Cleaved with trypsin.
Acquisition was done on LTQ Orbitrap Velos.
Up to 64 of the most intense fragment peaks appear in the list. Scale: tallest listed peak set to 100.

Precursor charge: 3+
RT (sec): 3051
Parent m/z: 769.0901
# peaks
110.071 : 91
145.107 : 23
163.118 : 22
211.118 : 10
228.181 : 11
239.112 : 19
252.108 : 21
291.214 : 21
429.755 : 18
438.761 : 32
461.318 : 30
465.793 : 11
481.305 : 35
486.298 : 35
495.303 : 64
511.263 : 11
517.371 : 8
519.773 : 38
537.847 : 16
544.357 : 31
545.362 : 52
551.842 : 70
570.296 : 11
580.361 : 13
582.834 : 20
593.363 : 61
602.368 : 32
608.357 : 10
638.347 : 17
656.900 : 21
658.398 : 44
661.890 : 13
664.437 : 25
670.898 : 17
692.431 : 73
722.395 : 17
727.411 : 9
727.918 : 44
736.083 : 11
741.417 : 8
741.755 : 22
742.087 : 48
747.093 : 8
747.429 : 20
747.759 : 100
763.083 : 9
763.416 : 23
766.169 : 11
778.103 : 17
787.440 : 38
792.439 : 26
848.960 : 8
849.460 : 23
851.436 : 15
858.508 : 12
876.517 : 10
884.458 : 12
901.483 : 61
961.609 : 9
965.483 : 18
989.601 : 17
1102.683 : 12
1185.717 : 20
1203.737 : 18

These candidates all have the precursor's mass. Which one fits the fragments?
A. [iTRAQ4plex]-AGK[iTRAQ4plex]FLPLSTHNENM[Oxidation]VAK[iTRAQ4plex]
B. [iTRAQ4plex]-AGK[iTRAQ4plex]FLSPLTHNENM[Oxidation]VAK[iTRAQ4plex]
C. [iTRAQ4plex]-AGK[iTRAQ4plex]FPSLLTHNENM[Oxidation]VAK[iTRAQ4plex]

C
Matching b and y ions: 16 for A, 18 for B and 20 for C.

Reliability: 99%
Annotated peaks: H immonium 110.071, internal-TH-CO 211.118, internal-TH 239.112, internal-HN 252.108, y1 291.214, b6-H2O 2+ 429.755, b6 2+ 438.761, y3 461.318, b7-H2O 2+ 486.298, b7 2+ 495.303, a3 517.371, y4-CH4SO 544.357, b3 545.362, b8 2+ 551.842, b9-H2O 2+ 593.363, b9 2+ 602.368, y4 608.357, y5-CH4SO 658.398, b10-H2O 2+ 661.890, a4 664.437, b10 2+ 670.898, b4 692.431, y5 722.395, b11 2+ 727.918, p-CH4SO 3+ 747.759, p-H2O 3+ 763.083, p-NH3 3+ 763.416, y6-CH4SO 787.440, b12 2+ 792.439, b13 2+ 849.460, y6 851.436, b6-H2O 858.508, b6 876.517, y7-CH4SO 901.483, a7 961.609, y7 965.483, b7 989.601, b8 1102.683, b9-H2O 1185.717, b9 1203.737